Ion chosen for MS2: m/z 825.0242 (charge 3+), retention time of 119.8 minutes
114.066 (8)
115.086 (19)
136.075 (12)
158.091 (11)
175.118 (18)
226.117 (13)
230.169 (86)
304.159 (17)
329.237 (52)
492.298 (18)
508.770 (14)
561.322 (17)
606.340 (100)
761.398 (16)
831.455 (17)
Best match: (tmt)-VYNPQNAEDDM(ox)IEM(ox)EEER (90%)
Modifications: a TMT 6/10/11-plex tag on the N-terminus, oxidation on M11 and oxidation on M14
Mass error: -4.7 ppm
Share of listed intensity explained: 82%
Bonds covered: 6 of 17
Measured neutral mass: 2472.051 Da
Fragment ions:
m/z 175.12: y1
m/z 304.16: y2
m/z 329.24: b1
m/z 492.30: b2
m/z 606.34: b3
m/z 831.46: b5
m/z 158.09: y1-NH3
m/z 226.12: int(PQ)
m/z 136.08: imm(Y)
m/z 230.17: cleaved tag

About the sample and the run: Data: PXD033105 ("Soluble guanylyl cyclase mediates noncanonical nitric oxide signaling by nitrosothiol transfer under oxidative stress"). Organisms in this study: Mus musculus and Rattus norvegicus. The digesting enzyme was trypsin. Tandem mass spectra were obtained on Q Exactive HF.